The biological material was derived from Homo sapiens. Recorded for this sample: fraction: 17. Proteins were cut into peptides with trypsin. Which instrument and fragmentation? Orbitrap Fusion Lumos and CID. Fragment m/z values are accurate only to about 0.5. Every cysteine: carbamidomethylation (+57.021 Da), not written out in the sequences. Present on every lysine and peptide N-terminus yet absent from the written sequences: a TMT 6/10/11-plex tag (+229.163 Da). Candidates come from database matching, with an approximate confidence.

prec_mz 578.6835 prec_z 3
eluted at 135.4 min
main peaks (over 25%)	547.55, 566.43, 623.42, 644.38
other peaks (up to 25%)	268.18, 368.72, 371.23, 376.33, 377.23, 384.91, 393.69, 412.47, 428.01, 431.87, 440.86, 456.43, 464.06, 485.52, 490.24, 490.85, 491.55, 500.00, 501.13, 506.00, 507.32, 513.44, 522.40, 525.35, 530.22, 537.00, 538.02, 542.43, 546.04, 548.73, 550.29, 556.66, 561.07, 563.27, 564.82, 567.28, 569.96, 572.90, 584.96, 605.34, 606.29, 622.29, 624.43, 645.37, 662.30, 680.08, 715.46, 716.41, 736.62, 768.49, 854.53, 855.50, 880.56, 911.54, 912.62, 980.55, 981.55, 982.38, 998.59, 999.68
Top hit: FGPIPLGSLGW(kyn)K - 90%
Mods: oxidation to kynurenine on W11 | Formula: C78[13C]8H134N16[15N]2O19 | Theoretical neutral mass: 1733.0282 Da | Precursor error: +0.3 ppm | Share of listed intensity explained: 77% | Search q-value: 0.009 | From protein: NADH dehydrogenase [ubiquinone] 1 alpha subcomplex subunit 9, mitochondrial (NDUFA9, Q16795) | Protein positions: 223-234
Identified fragments:
ion	m/z
y1	376.33
y6++	440.86
b7++	456.43
b8-H2O++	490.85
b8++	500.00
y8++	546.04
b9-H2O++	547.55
b9++	556.66
y2	566.43
y2 isotope	567.28
b10++	584.96
y3-H2O	605.34
y3-H2O isotope	606.29
y3	623.42
y3 isotope	624.43
b4	644.38
b4 isotope	645.37
b6	854.53
b6 isotope	855.50
y6	880.56
b7	911.54
b8-H2O	980.55
b8-H2O isotope	981.55
b8	998.59
b8 isotope	999.68